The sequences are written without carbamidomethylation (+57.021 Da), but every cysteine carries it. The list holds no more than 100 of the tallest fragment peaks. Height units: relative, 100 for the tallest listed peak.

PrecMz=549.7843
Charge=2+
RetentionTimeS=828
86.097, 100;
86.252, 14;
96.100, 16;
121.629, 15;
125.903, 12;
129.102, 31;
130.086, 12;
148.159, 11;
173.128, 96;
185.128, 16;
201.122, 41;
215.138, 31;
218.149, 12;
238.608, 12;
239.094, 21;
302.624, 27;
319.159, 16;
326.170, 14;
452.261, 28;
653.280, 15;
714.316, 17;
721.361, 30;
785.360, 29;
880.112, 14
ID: SLIADM[Oxidation]PHAK
Probability: 99%
PTMs: oxidation on M6
Error: +0.1 ppm
Explained intensity: 65%
Protein: DUF6987 domain-containing protein (ASPBRDRAFT_130294, A0A1L9UDQ2)
Protein's organism: Aspergillus brasiliensis
Order not fixed by the main ion series: S1-L2, D5-M6, P7-H8, A9-K10
Fragment ions: 86.097 is imm(L/I) | 173.128 is a2 | 201.122 is b2 | 129.102 is y1-H2O | 721.361 is y7-CH4SO | 785.360 is y7 | 452.261 is y4 | 714.316 is y6 | 185.128 is internal IA | 130.086 is y1-NH3 | 218.149 is y2

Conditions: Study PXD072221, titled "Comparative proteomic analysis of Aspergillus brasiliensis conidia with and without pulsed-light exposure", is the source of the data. This sample is of Aspergillus brasiliensis CBS 101740 origin. The sample: strain: CBS 101740; material: conidia; treatment: pulsed light; dose: 1.24 J/cm2. Digestion was done with trypsin. Instrument for these spectra: Q Exactive HF.